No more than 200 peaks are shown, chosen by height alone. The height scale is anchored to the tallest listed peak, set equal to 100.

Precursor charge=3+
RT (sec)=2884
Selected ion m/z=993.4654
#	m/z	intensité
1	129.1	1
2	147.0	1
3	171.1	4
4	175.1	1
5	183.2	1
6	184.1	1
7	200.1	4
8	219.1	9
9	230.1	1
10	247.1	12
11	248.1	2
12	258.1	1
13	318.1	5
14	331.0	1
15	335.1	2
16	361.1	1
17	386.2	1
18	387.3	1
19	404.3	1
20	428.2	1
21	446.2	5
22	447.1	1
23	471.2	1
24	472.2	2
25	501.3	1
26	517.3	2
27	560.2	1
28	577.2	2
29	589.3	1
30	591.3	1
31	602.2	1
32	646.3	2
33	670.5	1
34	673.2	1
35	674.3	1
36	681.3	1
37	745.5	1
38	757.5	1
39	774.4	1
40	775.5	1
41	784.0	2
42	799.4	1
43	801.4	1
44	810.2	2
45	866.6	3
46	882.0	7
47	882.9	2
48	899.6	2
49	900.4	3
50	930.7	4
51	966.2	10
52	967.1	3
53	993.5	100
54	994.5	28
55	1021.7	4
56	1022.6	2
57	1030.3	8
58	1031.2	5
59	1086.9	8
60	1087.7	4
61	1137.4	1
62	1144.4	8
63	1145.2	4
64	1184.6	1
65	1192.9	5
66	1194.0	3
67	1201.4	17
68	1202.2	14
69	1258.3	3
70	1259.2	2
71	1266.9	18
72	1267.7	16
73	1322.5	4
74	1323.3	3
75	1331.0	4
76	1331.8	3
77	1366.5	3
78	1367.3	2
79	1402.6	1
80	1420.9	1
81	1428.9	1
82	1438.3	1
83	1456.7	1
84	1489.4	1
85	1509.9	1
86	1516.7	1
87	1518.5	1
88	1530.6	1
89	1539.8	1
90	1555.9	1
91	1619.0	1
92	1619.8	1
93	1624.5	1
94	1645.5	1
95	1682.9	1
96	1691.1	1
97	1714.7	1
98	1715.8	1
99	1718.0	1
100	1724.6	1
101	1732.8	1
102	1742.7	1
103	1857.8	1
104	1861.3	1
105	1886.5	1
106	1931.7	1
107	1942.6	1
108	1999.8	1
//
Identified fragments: 147.0 is y1 | 404.3 is y3 | 517.3 is y4 | 646.3 is y5 | 774.4 is y6 | 866.6 is y14++ | 930.7 is y15++ | 966.2 is y16++ | 1086.9 is y18++ | 1144.4 is y19++ | 1201.4 is y20++ | 1266.9 is y21++ | 1331.0 is y22++ | 1366.5 is y23++ | 247.1 is b2 | 318.1 is b3 | 446.2 is b4 | 577.2 is b5 | 129.1 is y1-H2O | 258.1 is y2-H2O | 386.2 is y3-H2O | 1021.7 is y17-H2O++ | 1258.3 is y21-H2O++ | 882.0 is y22-H2O+++ | 428.2 is b4-H2O | 673.2 is b6-H2O | 219.1 is a2 | 447.1 is b4 isotope
Plausible peptides:
1. DMAQMNDLQ(+0.98)AQIEESNKEKQELQEK (0.40)
2. DMAQMNDLQAQ(+0.98)IEESNKEKQELQEK (0.25)
3. DMAQMNDLQAQIEESN(+0.98)KEKQELQEK (0.10)
4. DMAQMNDLQAQIEESNKEKQ(+0.98)ELQEK (0.10)
Too few site-determining ions to place the modification firmly.
Protein: Unconventional myosin-XVIIIa (Myo18a, Q9JMH9)
Position in protein: 1768-1792
Organism: Mus musculus

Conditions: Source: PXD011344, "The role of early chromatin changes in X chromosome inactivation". The sample was obtained from Mus musculus. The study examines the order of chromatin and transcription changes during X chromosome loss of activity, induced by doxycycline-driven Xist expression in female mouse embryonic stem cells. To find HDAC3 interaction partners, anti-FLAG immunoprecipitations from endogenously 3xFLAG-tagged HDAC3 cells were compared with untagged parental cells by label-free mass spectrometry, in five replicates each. Digestion of the proteins employed trypsin. MS2 spectra: HCD, acquired on Orbitrap Fusion. MS2 resolution: low (0.5 m/z tolerance).